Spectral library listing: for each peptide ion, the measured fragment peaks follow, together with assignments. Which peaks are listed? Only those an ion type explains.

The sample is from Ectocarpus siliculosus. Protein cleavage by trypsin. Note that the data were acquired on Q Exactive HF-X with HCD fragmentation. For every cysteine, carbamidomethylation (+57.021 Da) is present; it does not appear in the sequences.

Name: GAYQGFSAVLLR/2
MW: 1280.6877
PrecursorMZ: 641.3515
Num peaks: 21
101.071 11 a2
120.081 14 Imm-F
129.066 4 b2
136.076 100 Imm-Y
175.119 15 y1
186.088 3 internal QG
207.113 3 internal AY-CO
235.108 3 internal AY
258.143 3 internal SAV
288.203 5 y2
292.129 32 b3
349.151 4 internal YQG
401.288 9 y3
486.786 10 y9-H2O(2+)
500.356 7 y4
571.394 8 y5
658.426 22 y6
805.493 13 y7
862.515 59 y8
973.549 10 y9-NH3
990.573 15 y9
Estimated confidence: 99%